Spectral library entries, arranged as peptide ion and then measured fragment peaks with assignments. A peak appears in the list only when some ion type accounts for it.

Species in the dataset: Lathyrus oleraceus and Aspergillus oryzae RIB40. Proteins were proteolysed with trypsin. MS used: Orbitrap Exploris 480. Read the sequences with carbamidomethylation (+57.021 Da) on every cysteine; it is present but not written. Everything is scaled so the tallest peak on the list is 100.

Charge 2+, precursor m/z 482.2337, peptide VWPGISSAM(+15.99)
159.092, 21 (imm(W))
166.053, 100 (y1)
173.093, 12 (y2-CH4SO)
237.090, 31 (y2)
258.160, 50 (a2)
268.165, 26 (PGI internal)
286.154, 38 (b2)
324.127, 10 (y3)
393.142, 7 (y4-H2O)
411.153, 14 (y4)
513.266, 11 (PGISSA internal)
614.313, 28 (y7-CH4SO)
678.317, 46 (y7)
Confidence: very strong, 99%

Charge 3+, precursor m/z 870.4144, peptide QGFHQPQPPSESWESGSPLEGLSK
147.113, 8 (y1)
159.092, 47 (imm(W))
226.118, 7 (QP internal)
234.144, 19 (y2)
246.124, 6 (SW-CO internal)
274.118, 8 (SW internal)
282.144, 8 (PPS internal)
403.686, 6 (b7-NH3++)
404.250, 24 (y4)
411.186, 19 (PPSE internal)
412.195, 15 (b7++)
452.206, 9 (b4-H2O)
460.721, 9 (b8++)
470.217, 13 (b4)
498.219, 18 (PPSES internal)
533.293, 14 (y5)
580.263, 12 (b5-H2O)
581.248, 30 (b5-NH3)
598.274, 31 (b5)
608.281, 7 (b11-H2O++)
617.288, 6 (b11++)
651.799, 12 (b12-H2O++)
660.803, 7 (b12++)
684.295, 6 (PPSESW internal)
695.327, 11 (b6)
743.432, 51 (y7)
805.375, 27 (b7-H2O)
806.362, 74 (b7-NH3)
818.366, 6 (b14++)
823.385, 77 (b7)
830.469, 16 (y8)
845.400, 7 (y16++)
884.927, 17 (y17-H2O++)
887.484, 46 (y9)
893.929, 100 (y17++)
974.516, 91 (y10)
1085.548, 15 (y11-H2O)
1103.558, 62 (y11)
1233.556, 6 (b11)
1289.640, 19 (y12)
1303.577, 13 (b12-NH3)
1320.599, 11 (b12)
1376.669, 16 (y13)
1592.746, 6 (y15)
1689.799, 7 (y16)
Confidence: very strong, 99%

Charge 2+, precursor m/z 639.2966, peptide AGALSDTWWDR
129.066, 17 (b2)
159.092, 7 (imm(W))
175.119, 15 (y1)
200.103, 41 (b3)
476.227, 7 (y3)
763.356, 33 (y5)
878.383, 26 (y6)
947.405, 10 (y7-H2O)
965.414, 100 (y7)
1078.500, 21 (y8)
Confidence: very strong, 99%

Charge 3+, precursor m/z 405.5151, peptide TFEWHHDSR
120.081, 100 (imm(F))
175.121, 70 (y1)
221.129, 73 (a2)
262.149, 94 (y2)
326.153, 44 (y5++)
483.714, 66 (y7++)
514.241, 46 (y4)
557.245, 41 (y8++)
Confidence: very strong, 99%